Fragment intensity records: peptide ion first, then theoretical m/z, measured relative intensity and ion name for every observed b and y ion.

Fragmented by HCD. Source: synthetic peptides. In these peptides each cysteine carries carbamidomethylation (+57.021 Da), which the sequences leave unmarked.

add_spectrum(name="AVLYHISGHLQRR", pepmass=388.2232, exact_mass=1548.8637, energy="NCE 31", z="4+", peaks=[(171.113,15,"b(2)"),(175.119,29,"y(1)"),(286.685,4,"y(4)^2+"),(368.544,94,"y(9)^3+"),(383.725,6,"y(6)^2+"),(422.899,22,"y(10)^3+"),(427.241,52,"y(7)^2+"),(459.279,4,"y(3)"),(460.593,9,"y(11)^3+"),(483.783,100,"y(8)^2+"),(552.313,87,"y(9)^2+"),(633.844,45,"y(10)^2+"),(690.386,4,"y(11)^2+"),(853.475,2,"y(7)")])

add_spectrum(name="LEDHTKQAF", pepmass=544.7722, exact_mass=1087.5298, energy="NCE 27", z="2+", peaks=[(166.086,32,"y(1)"),(237.123,33,"y(2)"),(243.134,25,"b(2)"),(358.161,10,"b(3)"),(365.182,7,"y(3)"),(366.195,14,"y(6)^2+"),(423.709,52,"y(7)^2+"),(426.714,22,"b(7)^2+"),(462.233,100,"b(8)^2+"),(488.230,22,"y(8)^2+"),(493.277,10,"y(4)"),(495.220,10,"b(4)"),(594.325,18,"y(5)"),(596.267,13,"b(5)"),(724.362,21,"b(6)"),(731.383,19,"y(6)"),(846.410,29,"y(7)"),(852.421,21,"b(7)"),(923.458,15,"b(8)"),(975.453,9,"y(8)")])

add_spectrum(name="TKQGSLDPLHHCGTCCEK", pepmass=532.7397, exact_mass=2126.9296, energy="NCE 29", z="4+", peaks=[(147.113,8,"y(1)"),(230.150,9,"b(2)"),(251.635,2,"b(5)^2+"),(358.208,4,"b(3)"),(365.690,12,"b(7)^2+"),(457.662,5,"y(7)^2+"),(466.862,62,"y(11)^3+"),(502.262,7,"b(5)"),(505.204,8,"y(12)^3+"),(511.581,2,"b(14)^3+"),(526.191,5,"y(8)^2+"),(542.899,3,"y(13)^3+"),(594.721,24,"y(9)^2+"),(615.346,2,"b(6)"),(633.603,3,"y(16)^3+"),(651.263,11,"y(10)^2+"),(676.301,5,"y(17)^3+"),(699.789,100,"y(11)^2+"),(730.373,16,"b(7)"),(754.286,4,"y(6)"),(757.303,31,"y(12)^2+"),(813.845,3,"y(13)^2+"),(914.316,5,"y(7)"),(1051.375,6,"y(8)")])

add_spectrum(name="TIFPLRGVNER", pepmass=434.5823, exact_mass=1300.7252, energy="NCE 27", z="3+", peaks=[(175.119,2,"y(1)"),(215.139,7,"b(2)"),(470.770,25,"y(8)^2+"),(544.304,100,"y(9)^2+"),(574.294,1,"y(5)"),(600.846,5,"y(10)^2+")])

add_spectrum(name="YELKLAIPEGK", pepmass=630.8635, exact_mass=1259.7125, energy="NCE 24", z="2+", peaks=[(147.113,7,"y(1)"),(204.134,41,"y(2)"),(293.113,50,"b(2)"),(333.177,3,"y(3)"),(406.197,19,"b(3)"),(428.269,7,"y(8)^2+"),(430.230,100,"y(4)"),(484.811,65,"y(9)^2+"),(534.292,10,"b(4)"),(543.314,20,"y(5)"),(549.332,13,"y(10)^2+"),(614.351,38,"y(6)"),(647.376,21,"b(5)"),(718.413,21,"b(6)"),(727.435,55,"y(7)"),(831.497,57,"b(7)"),(855.530,25,"y(8)"),(928.550,2,"b(8)"),(968.614,25,"y(9)"),(1057.593,18,"b(9)"),(1097.656,1,"y(10)"),(1114.614,3,"b(10)")])

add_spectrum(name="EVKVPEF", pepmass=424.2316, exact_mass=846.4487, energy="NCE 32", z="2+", peaks=[(166.086,100,"y(1)"),(229.118,2,"b(2)"),(295.129,2,"y(2)"),(310.176,2,"y(5)^2+"),(357.213,4,"b(3)"),(392.182,25,"y(3)"),(456.282,15,"b(4)"),(491.250,2,"y(4)"),(553.334,2,"b(5)"),(619.345,6,"y(5)"),(682.377,3,"b(6)")])